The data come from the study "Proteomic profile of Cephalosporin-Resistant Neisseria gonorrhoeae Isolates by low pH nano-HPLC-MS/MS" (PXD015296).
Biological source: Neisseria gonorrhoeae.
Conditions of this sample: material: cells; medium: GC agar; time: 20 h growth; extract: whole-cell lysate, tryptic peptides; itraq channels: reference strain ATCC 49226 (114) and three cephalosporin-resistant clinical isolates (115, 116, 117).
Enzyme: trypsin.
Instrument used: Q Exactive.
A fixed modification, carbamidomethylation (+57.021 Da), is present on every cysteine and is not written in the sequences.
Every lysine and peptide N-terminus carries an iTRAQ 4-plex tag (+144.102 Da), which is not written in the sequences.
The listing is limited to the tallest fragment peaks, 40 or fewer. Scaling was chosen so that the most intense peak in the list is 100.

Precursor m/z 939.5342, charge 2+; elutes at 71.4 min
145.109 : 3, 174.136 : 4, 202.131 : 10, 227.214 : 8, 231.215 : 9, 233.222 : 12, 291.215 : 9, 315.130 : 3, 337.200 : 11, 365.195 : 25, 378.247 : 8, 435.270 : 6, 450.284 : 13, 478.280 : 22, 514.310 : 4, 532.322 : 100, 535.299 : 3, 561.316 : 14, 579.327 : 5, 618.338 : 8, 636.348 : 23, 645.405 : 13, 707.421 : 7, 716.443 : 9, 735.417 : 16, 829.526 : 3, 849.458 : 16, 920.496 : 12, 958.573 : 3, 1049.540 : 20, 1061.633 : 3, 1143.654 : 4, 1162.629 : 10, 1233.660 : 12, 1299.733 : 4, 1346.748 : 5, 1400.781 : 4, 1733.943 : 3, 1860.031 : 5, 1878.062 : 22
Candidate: GYLTGVNAEIALPGSK (confidence 99%)
Modifications: only the fixed ones
Chemical formula: C79[13C]6H140N20[15N]2O25
Annotated peaks:
145.11: whole tag
174.14: a1
202.13: b1
291.22: y1
315.13: int(NAE)
337.20: a2
365.20: b2
378.25: y2
435.27: y3
450.28: a3
478.28: b3
514.31: y4-H2O
532.32: y4
561.32: b4-H2O
579.33: b4
618.34: b5-H2O
636.35: b5
645.41: y5
707.42: a6
716.44: y6
735.42: b6
829.53: y7
849.46: b7
920.50: b8
958.57: y8
1049.54: b9
1143.65: y10
1162.63: b10
1233.66: b11
1299.73: y12
1346.75: b12
1400.78: y13
1878.06: prec